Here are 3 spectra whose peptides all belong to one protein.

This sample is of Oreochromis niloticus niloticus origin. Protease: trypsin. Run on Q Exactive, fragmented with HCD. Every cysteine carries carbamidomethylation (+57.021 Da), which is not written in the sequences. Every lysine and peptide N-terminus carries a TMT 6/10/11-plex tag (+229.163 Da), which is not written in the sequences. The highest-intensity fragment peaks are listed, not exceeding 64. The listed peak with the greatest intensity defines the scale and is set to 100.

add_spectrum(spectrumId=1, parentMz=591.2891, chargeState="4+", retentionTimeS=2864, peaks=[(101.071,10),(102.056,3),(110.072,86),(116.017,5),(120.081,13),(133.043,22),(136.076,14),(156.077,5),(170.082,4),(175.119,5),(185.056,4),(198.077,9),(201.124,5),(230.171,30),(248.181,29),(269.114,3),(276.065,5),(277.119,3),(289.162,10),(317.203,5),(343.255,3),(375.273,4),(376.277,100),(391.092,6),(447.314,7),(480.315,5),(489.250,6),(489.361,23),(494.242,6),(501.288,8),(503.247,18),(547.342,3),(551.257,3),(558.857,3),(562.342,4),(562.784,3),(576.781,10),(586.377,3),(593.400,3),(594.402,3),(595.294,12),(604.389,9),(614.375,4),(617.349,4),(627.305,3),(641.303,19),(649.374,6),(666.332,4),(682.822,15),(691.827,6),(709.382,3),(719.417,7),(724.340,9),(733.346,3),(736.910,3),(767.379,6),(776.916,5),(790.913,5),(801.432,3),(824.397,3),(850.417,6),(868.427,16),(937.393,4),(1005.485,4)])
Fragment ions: 376.277 = y1, 489.361 = y2, 604.389 = y3, 719.417 = y4, 317.203 = b1, 595.294 = b3, 666.332 = b4, 767.379 = b5, 868.427 = b6, 1005.485 = b7, 503.247 = b7 2+, 576.781 = b8 2+, 641.303 = b9 2+, 691.827 = b10 2+, 937.393 = b14 2+, 586.377 = y3-H2O, 850.417 = b6-H2O, 494.242 = b7-H2O 2+, 682.822 = b10-H2O 2+, 733.346 = b11-H2O 2+, 276.065 = internal-CD, 277.119 = internal-FE, 391.092 = internal-CDD, 102.056 = imm E, 110.072 = imm H, 120.081 = imm F, 133.043 = imm C(cam), 136.076 = imm Y, 230.171 = tag ion
Possible peptides:
* SYDATTHFETTCDDIK (0.99)

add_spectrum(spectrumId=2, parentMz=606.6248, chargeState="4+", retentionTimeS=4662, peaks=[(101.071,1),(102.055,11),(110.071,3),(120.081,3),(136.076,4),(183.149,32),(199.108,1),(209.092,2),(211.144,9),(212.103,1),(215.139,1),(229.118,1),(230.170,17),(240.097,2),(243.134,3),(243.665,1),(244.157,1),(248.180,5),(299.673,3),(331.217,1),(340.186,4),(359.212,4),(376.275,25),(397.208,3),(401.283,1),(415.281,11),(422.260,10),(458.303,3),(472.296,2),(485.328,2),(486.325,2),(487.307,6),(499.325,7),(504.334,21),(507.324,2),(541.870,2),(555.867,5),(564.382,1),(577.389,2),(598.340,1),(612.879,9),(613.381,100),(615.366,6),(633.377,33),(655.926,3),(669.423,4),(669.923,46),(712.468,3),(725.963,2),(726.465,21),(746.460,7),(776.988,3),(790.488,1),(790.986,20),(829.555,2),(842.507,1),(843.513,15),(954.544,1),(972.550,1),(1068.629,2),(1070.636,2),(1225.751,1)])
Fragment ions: 376.275 = y1, 504.334 = y2, 633.377 = y3, 746.460 = y4, 843.513 = y5, 422.260 = y5 2+, 972.550 = y6, 359.212 = b1, 472.296 = b2, 829.555 = b3, 415.281 = b3 2+, 499.325 = b5 2+, 555.867 = b6 2+, 1225.751 = b7, 613.381 = b7 2+, 669.923 = b8 2+, 726.465 = b9 2+, 790.986 = b10 2+, 486.325 = y2-H2O, 487.307 = y2-NH3, 244.157 = y2-NH3 2+, 615.366 = y3-H2O, 954.544 = y6-H2O, 331.217 = a1, 183.149 = internal-PI-CO, 211.144 = internal-PI, 215.139 = internal-LE-CO, 229.118 = internal-LD, 243.134 = internal-LE, 340.186 = internal-LEP, 397.208 = internal-PALD, 101.071 = imm Q, 102.055 = imm E, 230.170 = tag ion
Possible peptides:
* EIKPALDLLEPIEQK (0.99)

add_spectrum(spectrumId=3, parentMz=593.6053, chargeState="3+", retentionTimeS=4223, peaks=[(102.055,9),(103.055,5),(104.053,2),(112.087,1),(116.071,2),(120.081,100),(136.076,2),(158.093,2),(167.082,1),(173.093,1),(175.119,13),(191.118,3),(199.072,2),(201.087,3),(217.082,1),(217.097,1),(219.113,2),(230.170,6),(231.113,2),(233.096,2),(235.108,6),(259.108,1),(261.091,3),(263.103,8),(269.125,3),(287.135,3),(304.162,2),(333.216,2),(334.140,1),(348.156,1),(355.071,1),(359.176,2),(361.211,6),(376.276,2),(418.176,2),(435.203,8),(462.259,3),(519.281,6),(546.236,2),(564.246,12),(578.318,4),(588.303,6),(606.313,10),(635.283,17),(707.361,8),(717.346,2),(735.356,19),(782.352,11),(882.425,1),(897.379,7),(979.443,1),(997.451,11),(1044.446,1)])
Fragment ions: 175.119 = y1, 304.162 = y2, 435.203 = y3, 564.246 = y4, 635.283 = y5, 782.352 = y6, 897.379 = y7, 1044.446 = y8, 361.211 = b1, 462.259 = b2, 519.281 = b3, 606.313 = b4, 735.356 = b5, 882.425 = b6, 997.451 = b7, 158.093 = y1-NH3, 287.135 = y2-NH3, 418.176 = y3-NH3, 546.236 = y4-H2O, 588.303 = b4-H2O, 717.346 = b5-H2O, 979.443 = b7-H2O, 333.216 = a1, 578.318 = a4, 707.361 = a5, 173.093 = internal-AE-CO, 191.118 = internal-FA-CO, 199.072 = internal-SE-H2O, 201.087 = internal-AE, 217.082 = internal-SE, 219.113 = internal-FA, 233.096 = internal-EM-CO, 235.108 = internal-FD-CO, 261.091 = internal-EM, 263.103 = internal-FD, 334.140 = internal-DFA, 348.156 = internal-FAE, 102.055 = imm E, 104.053 = imm M, 112.087 = imm R-NH3, 120.081 = imm F, 230.170 = tag ion
Possible peptides:
* MTGSEFDFAEMER (0.99)

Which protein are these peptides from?
Rab GDP dissociation inhibitor (GDI2, A0A669DZS6).

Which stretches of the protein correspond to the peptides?
EIKPALDLLEPIEQK (375-389), SYDATTHFETTCDDIK (413-428), MTGSEFDFAEMER (434-446).

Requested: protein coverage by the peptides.
The peptides cover 44 of the 457 residues, i.e. 10%.